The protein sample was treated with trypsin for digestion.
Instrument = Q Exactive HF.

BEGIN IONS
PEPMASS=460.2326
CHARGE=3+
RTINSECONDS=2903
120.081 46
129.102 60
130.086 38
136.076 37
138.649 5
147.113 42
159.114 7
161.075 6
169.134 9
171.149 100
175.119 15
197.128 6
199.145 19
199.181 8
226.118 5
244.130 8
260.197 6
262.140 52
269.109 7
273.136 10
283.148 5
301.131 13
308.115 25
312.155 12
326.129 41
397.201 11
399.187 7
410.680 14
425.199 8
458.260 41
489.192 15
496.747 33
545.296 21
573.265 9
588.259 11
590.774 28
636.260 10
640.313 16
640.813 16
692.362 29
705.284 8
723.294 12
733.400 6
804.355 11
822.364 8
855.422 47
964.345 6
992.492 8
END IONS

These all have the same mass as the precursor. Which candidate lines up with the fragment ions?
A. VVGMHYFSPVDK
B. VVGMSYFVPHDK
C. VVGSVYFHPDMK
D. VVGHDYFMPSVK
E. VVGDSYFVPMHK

A, namely VVGMHYFSPVDK. How many b and y ions match? 11 for A, 7 for B, 4 for C, 4 for D and 4 for E.

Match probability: 0.99
Ions assigned: 120.081 [imm(F)], 129.102 [y1-H2O], 130.086 [y1-NH3], 136.076 [imm(Y)], 147.113 [y1], 169.134 [int PV-CO], 171.149 [a2], 197.128 [int PV], 199.145 [b2], 244.130 [y2-H2O], 262.140 [y2], 269.109 [int MH], 273.136 [int HY-CO], 301.131 [int HY], 312.155 [int PVD], 326.129 [int GMH], 399.187 [int SPVD], 425.199 [int VGMH], 458.260 [y4], 489.192 [int GMHY], 496.747 [y8^2], 545.296 [y5], 590.774 [y10^2], 640.313 [y11^2], 640.813 [y11^2 13C], 692.362 [y6], 855.422 [y7], 992.492 [y8]